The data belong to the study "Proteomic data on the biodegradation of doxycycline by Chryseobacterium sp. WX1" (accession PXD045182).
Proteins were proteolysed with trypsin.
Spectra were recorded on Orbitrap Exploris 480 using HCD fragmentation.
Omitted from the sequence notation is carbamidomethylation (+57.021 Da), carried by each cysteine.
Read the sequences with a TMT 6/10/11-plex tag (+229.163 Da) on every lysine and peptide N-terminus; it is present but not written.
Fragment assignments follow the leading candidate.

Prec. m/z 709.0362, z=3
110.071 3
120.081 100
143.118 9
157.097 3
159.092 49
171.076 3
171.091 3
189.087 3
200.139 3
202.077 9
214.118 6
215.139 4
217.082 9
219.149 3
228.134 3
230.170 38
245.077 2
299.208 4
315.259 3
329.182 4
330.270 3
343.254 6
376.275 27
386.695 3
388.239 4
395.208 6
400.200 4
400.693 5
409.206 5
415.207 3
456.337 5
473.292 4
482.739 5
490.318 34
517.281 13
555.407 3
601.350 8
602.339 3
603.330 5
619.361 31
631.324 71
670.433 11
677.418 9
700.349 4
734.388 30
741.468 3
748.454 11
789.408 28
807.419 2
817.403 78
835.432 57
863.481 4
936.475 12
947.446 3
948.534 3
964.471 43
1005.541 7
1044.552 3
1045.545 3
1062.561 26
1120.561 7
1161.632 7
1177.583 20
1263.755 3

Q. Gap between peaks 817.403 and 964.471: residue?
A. The gap equals 147.068 and corresponds to phenylalanine (F), which has a residue mass of 147.068.

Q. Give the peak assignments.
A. {"y1 +K": 376.275, "y2 +N": 490.318, "y3 +E": 619.361, "y4 +D": 734.388, "y5 +T": 835.432, "y7 +GI": 1005.541, "y8 +G": 1062.561, "y9 +V": 1161.632, "b2 +GT": 388.239, "b3 +E": 517.281, "b4 +N": 631.324, "b5 +W": 817.403, "b6 +F": 964.471, "b8 +VG": 1120.561, "b9 +G": 1177.583, "y2-NH3": 473.292, "y3-H2O": 601.350, "y3-NH3": 602.339, "y8-H2O": 1044.552, "b6-NH3": 947.446, "a4": 603.330, "a5": 789.408, "a6": 936.475, "int. VG": 157.097, "int. TD-CO": 189.087, "int. VGG": 214.118, "int. IT": 215.139, "int. TD": 217.082, "int. GGI": 228.134, "int. DE": 245.077, "int. GGIT": 329.182, "imm(F)": 120.081, "imm(W)": 159.092, "tag ion": 230.170}

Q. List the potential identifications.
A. GTENWFVGGITDENK (confidence 99%)

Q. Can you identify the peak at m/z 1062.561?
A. The peak at m/z 1062.561 is y8: the last 8 residues (GGITDENK), charge 1+.

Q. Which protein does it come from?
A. Alpha-glucosidase (AOB46_05585, A0A0N0IXJ7, Chryseobacterium indologenes), residues 637 to 651; number of other genes with the same peptide: 5.